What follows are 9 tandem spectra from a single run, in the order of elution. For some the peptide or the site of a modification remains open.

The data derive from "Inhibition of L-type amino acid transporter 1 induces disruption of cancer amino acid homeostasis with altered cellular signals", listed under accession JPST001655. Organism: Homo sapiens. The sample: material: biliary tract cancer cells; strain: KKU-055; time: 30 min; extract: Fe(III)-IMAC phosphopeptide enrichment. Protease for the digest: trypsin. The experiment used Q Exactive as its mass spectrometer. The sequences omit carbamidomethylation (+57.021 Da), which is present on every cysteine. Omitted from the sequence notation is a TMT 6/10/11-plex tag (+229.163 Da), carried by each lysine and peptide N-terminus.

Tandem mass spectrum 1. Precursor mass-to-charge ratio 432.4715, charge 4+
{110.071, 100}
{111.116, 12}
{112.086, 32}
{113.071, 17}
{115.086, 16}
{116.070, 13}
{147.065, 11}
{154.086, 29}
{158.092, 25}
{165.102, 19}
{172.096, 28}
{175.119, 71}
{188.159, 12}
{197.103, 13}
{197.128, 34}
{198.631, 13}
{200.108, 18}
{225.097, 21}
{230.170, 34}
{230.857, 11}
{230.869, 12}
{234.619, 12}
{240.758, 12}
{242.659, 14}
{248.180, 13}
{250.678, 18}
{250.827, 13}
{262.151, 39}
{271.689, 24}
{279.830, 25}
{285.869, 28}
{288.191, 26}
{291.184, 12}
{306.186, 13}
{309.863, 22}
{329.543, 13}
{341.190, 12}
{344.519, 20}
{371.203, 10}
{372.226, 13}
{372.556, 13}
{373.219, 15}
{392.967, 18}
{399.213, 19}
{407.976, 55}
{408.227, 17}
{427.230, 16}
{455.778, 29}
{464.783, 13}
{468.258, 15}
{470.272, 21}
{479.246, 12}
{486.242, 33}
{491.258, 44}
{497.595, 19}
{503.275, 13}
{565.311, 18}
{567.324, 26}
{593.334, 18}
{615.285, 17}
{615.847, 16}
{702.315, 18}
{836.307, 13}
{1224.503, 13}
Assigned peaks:
- 175.119: y1 +R
- 262.151: y2 +S
- 399.213: y3 +H
- 200.108: y3²⁺
- 486.242: y4 +S
- 615.285: y5 +E
- 702.315: y6 +S
- 158.092: y1-NH3
- 234.619: y4-H2O²⁺
- 615.847: b7-H3PO4²⁺
- 407.976: precursor-H3PO4⁴⁺
- 110.071: H immonium
- 112.086: R-NH3 immonium
- 230.170: intact tag
- 408.227: precursor-H3PO4⁴⁺ iso1
Proposed peptide: KS[Phospho]RDSESHSR
Certainty: 85%
Other possibilities: KSRDS[Phospho]ESHSR 15%
Positional isomers that this scan does not fully resolve.
Precursor mass error: +0.2 ppm; Matched intensity: 37%; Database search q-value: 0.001; Order not shown by the fragments: K1-D4

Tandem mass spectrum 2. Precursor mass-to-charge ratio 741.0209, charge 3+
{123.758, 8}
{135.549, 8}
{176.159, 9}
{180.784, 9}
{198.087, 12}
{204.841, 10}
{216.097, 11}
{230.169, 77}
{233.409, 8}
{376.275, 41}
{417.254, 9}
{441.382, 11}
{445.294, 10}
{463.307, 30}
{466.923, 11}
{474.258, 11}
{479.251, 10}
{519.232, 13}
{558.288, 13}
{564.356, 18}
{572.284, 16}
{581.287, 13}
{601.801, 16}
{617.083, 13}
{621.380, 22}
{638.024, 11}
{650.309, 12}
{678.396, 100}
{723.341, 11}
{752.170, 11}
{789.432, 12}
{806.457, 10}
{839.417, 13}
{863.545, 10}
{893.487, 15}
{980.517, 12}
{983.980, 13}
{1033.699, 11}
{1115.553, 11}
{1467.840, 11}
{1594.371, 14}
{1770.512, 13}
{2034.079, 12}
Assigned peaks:
- 376.275: y1 +K
- 463.307: y2 +S
- 564.356: y3 +T
- 621.380: y4 +G
- 678.396: y5 +G
- 806.457: y6 +Q
- 893.487: y7 +S
- 980.517: y8 +S
- 445.294: y2-H2O
- 789.432: y6-NH3
- 479.251: b8-H3PO4²⁺
- 519.232: b8-H2O²⁺
- 572.284: b10-H3PO4²⁺
- 723.341: b13-H3PO4²⁺
- 198.087: int(SQ-H2O)
- 216.097: int(SQ)
- 230.169: intact tag
Proposed peptide: TRSEGGGT[Phospho]GESSQGGTSK
Certainty: 65%
Other possibilities: T[Phospho]RSEGGGTGESSQGGTSK 15%; TRS[Phospho]EGGGTGESSQGGTSK 15%
Positional isomers that this scan does not fully resolve.

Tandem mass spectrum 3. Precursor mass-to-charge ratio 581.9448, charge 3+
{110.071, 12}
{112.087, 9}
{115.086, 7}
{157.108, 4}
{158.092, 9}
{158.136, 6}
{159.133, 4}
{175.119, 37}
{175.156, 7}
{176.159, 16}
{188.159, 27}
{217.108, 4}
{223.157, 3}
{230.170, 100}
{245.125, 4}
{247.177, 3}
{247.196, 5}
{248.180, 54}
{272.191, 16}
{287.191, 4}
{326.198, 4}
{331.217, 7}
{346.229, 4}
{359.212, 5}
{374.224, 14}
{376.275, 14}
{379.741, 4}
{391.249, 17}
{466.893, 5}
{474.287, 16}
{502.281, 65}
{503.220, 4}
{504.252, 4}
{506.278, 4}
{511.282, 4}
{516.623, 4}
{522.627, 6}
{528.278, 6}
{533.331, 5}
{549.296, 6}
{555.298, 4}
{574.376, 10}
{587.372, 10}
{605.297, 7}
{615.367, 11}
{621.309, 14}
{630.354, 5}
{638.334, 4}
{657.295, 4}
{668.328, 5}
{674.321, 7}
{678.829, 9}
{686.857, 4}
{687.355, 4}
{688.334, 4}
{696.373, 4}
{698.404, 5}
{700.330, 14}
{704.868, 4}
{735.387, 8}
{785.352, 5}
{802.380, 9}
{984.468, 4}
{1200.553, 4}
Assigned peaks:
- 175.119: y1 +R
- 504.252: y4 +NQS
- 605.297: y5 +T
- 287.191: b1 +G
- 374.224: b2 +S
- 502.281: b3 +Q
- 615.367: b4 +I
- 157.108: y1-H2O
- 158.092: y1-NH3
- 245.125: y2-NH3
- 674.321: y6-H3PO4
- 802.380: y7-H3PO4
- 698.404: b5-H2O
- 346.229: a2
- 474.287: a3
- 587.372: a4
- 112.087: R-NH3 immonium
- 230.170: intact tag
Proposed peptide: GSQITQQS[Phospho]TNQSR
Certainty: 90%
Other possibilities: GSQIT[Phospho]QQSTNQSR 5%
Positional isomers that this scan does not fully resolve.
Precursor mass error: -1.5 ppm; Matched intensity: 46%; Order not shown by the fragments: T5-S8, N10-S12

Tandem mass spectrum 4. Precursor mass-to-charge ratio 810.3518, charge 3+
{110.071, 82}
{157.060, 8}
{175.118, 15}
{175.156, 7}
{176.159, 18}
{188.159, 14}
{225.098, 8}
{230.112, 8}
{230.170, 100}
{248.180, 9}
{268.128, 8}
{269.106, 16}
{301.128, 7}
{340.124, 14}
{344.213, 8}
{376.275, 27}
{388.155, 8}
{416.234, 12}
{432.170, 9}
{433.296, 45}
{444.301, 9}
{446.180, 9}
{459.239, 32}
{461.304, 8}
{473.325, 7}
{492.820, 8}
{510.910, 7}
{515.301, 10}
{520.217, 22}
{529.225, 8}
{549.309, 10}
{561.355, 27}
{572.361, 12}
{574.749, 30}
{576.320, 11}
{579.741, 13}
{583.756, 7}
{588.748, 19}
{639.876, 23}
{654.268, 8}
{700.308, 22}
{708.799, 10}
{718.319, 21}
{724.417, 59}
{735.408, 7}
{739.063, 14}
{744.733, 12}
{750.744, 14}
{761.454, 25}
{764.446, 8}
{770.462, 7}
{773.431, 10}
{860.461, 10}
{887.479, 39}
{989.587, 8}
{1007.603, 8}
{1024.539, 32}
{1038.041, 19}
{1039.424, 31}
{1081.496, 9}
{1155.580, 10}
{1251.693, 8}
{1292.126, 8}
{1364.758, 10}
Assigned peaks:
- 376.275: y1 +K
- 433.296: y2 +G
- 561.355: y3 +Q
- 724.417: y4 +Y
- 887.479: y5 +Y
- 1024.539: y6 +H
- 1155.580: y7 +M
- 344.213: b1 +N
- 459.239: b2 +D
- 718.319: b5 +SGD
- 700.308: b5-H2O
- 1039.424: b8-H3PO4
- 520.217: b8-H3PO4²⁺
- 588.748: b9-H3PO4²⁺
- 654.268: b10-H3PO4²⁺
- 269.106: int(HM)
- 301.128: int(HY)
- 432.170: int(MHY)
- 110.071: H immonium
- 230.170: intact tag
Proposed peptide: NDSGDHS[Phospho]DHMHYYQGK
Certainty: 90%
Other possibilities: NDS[Phospho]GDHSDHMHYYQGK 10%
Positional isomers that this scan does not fully resolve.
Precursor mass error: +1.1 ppm; Matched intensity: 56%; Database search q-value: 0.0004; Order not shown by the fragments: S3-D5, H6-H9

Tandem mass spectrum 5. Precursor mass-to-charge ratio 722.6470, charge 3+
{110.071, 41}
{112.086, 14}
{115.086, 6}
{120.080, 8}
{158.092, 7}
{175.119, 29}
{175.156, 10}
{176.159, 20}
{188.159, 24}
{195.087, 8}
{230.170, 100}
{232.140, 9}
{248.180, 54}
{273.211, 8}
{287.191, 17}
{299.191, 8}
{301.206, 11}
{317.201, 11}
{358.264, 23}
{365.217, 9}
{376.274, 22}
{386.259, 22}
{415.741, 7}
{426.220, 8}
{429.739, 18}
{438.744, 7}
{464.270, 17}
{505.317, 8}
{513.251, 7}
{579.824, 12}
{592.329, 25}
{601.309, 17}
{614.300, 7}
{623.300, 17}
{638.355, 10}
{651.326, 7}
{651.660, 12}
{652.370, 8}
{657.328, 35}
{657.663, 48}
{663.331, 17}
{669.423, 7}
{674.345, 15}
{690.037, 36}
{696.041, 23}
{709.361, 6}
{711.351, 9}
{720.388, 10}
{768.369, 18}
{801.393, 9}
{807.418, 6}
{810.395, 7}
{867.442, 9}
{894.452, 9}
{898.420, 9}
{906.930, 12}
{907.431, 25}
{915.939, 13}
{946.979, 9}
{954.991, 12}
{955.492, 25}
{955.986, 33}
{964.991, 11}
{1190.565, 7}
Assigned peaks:
- 175.119: y1 +R
- 232.140: y2 +G
- 426.220: y4 +GH
- 317.201: b1 +S
- 464.270: b2 +F
- 592.329: b3 +Q
- 720.388: b4 +Q
- 807.418: b5 +S
- 894.452: b6 +S
- 158.092: y1-NH3
- 623.300: y6-H3PO4
- 674.345: b10-H3PO4²⁺
- 110.071: H immonium
- 112.086: R-NH3 immonium
- 120.080: F immonium
- 230.170: intact tag
Proposed peptide: SFQQSSLS[Phospho]RDS[Phospho]QGHGR
Certainty: 90%
Other possibilities: SFQQSS[Phospho]LSRDS[Phospho]QGHGR 5%
Positional isomers that this scan does not fully resolve.
Precursor mass error: -2.9 ppm; Matched intensity: 30%; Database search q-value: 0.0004; Order not shown by the fragments: L7-Q12, G13-H14

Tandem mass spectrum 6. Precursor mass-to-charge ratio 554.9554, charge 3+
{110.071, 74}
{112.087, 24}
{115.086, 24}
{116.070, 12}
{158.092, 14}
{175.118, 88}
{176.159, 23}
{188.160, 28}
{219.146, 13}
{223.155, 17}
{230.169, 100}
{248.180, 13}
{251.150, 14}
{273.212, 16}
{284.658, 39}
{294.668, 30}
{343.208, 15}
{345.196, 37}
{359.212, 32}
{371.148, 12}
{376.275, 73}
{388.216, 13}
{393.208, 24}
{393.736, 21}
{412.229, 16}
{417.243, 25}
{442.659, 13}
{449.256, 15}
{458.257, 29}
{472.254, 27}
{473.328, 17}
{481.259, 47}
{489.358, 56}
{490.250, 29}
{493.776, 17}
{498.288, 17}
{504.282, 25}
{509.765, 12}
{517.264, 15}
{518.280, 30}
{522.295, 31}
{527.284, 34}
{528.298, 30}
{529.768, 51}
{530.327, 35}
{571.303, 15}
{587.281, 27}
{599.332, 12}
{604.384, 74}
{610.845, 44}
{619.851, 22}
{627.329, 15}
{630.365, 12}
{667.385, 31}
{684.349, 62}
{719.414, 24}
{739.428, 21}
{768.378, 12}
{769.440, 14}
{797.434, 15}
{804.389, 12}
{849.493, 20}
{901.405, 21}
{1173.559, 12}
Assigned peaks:
- 175.118: y1 +R
- 417.243: y3 +LE
- 530.327: y4 +I
- 667.385: y5 +H
- 345.196: b1 +D
- 294.668: b3²⁺ +SR
- 158.092: y1-NH3
- 849.493: y7-H3PO4
- 610.845: y10-H3PO4²⁺
- 571.303: b3-NH3
- 393.208: b5-H3PO4²⁺
- 518.280: b7-H3PO4²⁺
- 522.295: precursor-H3PO4³⁺
- 110.071: H immonium
- 112.087: R-NH3 immonium
- 230.169: intact tag
Proposed peptide: DSRQS[Phospho]IHILER
Certainty: 99%
Other possibilities: none
Precursor mass error: -0.6 ppm; Matched intensity: 35%; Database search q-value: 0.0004; Order not shown by the fragments: S2-R3, Q4-I6, L9-E10

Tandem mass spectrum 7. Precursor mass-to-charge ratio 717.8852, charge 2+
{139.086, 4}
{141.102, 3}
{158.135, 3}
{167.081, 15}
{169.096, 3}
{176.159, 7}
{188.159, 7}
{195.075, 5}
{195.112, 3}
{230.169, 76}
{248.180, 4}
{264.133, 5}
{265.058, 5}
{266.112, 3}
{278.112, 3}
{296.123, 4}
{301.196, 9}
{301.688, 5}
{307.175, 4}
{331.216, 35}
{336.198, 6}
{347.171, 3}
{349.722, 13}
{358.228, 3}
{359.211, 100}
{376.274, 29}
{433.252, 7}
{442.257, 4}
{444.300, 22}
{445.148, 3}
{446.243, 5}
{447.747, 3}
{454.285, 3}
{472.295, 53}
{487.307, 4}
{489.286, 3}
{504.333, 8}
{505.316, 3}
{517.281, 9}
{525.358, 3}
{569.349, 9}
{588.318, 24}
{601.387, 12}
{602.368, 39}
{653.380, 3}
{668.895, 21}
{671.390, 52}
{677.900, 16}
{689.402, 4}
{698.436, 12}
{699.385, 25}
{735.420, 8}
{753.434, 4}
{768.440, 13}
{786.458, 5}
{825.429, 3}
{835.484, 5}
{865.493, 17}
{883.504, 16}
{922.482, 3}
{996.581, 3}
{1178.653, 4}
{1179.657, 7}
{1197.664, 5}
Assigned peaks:
- 376.274: y1 +K
- 505.316: y2 +E
- 602.368: y3 +P
- 359.211: b1 +E
- 472.295: b2 +L
- 569.349: b3 +P
- 487.307: y2-H2O
- 671.390: y4-H3PO4
- 336.198: y4-H3PO4²⁺
- 768.440: y5-H3PO4
- 865.493: y6-H3PO4
- 433.252: y6-H3PO4²⁺
- 454.285: b2-H2O
- 735.420: b5-H3PO4
- 331.216: a1
- 444.300: a2
- 668.895: precursor-H3PO4²⁺
- 195.112: int(PP)
- 265.058: int(PS[Phospho])
- 230.169: intact tag
Proposed peptide: ELPPS[Phospho]PEK
Certainty: 99%
Other possibilities: none
Precursor mass error: -1.0 ppm; Matched intensity: 63%; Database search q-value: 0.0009; Order not shown by the fragments: P4-S5

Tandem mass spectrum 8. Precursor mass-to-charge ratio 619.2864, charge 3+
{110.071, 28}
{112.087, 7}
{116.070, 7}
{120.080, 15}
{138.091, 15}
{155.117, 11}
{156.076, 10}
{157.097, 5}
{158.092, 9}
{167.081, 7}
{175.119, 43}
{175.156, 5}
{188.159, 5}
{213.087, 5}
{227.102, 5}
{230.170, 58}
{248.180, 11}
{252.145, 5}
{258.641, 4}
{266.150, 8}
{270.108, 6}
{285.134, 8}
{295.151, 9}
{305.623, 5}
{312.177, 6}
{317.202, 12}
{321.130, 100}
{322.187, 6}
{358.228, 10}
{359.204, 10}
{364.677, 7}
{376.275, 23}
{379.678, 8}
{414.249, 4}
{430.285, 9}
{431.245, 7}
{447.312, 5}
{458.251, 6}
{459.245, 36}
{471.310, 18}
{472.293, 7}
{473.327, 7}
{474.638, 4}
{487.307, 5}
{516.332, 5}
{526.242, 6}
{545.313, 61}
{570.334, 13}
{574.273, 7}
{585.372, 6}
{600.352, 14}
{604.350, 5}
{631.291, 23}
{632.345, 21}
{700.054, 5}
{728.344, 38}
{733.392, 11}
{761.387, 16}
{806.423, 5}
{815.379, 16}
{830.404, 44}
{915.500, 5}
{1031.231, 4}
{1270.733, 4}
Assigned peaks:
- 175.119: y1 +R
- 312.177: y2 +H
- 459.245: y3 +F
- 574.273: y4 +D
- 631.291: y5 +G
- 728.344: y6 +P
- 364.677: y6²⁺
- 815.379: y7 +S
- 317.202: b1 +S
- 430.285: b2 +L
- 545.313: b3 +D
- 632.345: b4 +S
- 761.387: b5 +E
- 158.092: y1-NH3
- 295.151: y2-NH3
- 830.404: b6-H3PO4
- 604.350: a4
- 733.392: a5
- 270.108: int(PGD)
- 285.134: int(FH)
- 110.071: H immonium
- 112.087: R-NH3 immonium
- 120.080: F immonium
- 230.170: intact tag
Proposed peptide: SLDSES[Phospho]ISPGDFHR
Certainty: 95%
Other possibilities: none
Precursor mass error: +1.2 ppm; Matched intensity: 55%; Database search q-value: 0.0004; Order not shown by the fragments: S6-I7

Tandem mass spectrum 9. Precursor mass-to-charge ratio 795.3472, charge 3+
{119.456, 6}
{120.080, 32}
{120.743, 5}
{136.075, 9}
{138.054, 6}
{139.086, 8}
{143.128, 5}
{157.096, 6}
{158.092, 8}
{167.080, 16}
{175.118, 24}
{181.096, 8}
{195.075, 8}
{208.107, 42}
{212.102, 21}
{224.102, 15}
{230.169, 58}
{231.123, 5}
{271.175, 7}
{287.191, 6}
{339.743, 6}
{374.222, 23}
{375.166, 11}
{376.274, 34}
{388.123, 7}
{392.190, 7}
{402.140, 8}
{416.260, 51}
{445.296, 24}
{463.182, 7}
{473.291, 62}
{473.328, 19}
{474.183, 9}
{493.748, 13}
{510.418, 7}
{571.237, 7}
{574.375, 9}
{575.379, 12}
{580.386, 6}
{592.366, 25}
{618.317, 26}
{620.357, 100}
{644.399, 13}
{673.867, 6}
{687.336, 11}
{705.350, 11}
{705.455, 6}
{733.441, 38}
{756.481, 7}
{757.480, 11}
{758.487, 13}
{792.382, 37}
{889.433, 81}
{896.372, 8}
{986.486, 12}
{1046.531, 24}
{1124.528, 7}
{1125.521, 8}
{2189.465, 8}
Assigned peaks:
- 175.118: y1 +R
- 416.260: y4 +AGL
- 618.317: y6 +SD
- 705.350: y7 +S
- 792.382: y8 +S
- 889.433: y9 +P
- 986.486: y10 +P
- 493.748: y10²⁺
- 287.191: b1 +G
- 374.222: b2 +S
- 473.291: b3 +V
- 620.357: b4 +F
- 733.441: b5 +L
- 158.092: y1-NH3
- 271.175: y2-NH3
- 687.336: y7-H2O
- 1046.531: b8-H3PO4
- 445.296: a3
- 592.366: a4
- 474.183: int(PSSSD)
- 571.237: int(PPSSSD)
- 120.080: F immonium
- 230.169: intact tag
Proposed peptide: GSVFLES[Phospho]DSS[Phospho]PPSSSDAGLR
Certainty: 70%
Other possibilities: GSVFLES[Phospho]DS[Phospho]SPPSSSDAGLR 15%; GSVFLESDS[Phospho]S[Phospho]PPSSSDAGLR 10%
Positional isomers that this scan does not fully resolve.